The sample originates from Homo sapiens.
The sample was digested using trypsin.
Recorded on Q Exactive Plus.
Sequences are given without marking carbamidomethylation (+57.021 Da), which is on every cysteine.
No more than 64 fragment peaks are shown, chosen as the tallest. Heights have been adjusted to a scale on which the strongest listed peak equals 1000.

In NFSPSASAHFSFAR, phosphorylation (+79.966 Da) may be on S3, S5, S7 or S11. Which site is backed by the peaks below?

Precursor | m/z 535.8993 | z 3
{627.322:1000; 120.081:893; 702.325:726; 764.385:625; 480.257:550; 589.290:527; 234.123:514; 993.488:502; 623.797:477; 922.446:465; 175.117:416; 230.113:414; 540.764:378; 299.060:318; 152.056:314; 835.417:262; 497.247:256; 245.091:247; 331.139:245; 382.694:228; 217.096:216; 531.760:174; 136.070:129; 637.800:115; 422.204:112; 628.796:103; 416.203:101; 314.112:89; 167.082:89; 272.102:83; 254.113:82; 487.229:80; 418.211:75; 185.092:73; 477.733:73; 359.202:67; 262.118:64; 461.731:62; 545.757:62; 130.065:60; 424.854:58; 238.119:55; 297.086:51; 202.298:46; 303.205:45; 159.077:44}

The modification must be on S3, not on S5, to fit y10++ at 540.764 and y11++ at 589.290. The site that agrees with y11++ at 589.290, y8 at 922.446 and y9 at 993.488 is S3 and not S7. Placement on S3 fits y4 at 480.257, y5 at 627.322 and y6 at 764.385; placement on S11 does not. The modification is assigned to S3: NFS[Phospho]PSASAHFSFAR.

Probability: 99%
Identified fragments: 175.12 = y1, 480.26 = y4, 627.32 = y5, 764.39 = y6, 382.69 = y6++, 835.42 = y7, 418.21 = y7++, 922.45 = y8, 461.73 = y8++, 993.49 = y9, 497.25 = y9++, 540.76 = y10++, 589.29 = y11++, 262.12 = b2, 531.76 = y10-H2O++, 623.80 = y12-H3PO4++, 245.09 = b2-NH3, 331.14 = b3-H3PO4, 234.12 = a2, 159.08 = internal SA, 167.08 = internal PS-H2O, 185.09 = internal PS, 230.11 = internal ASA, 120.08 = immonium F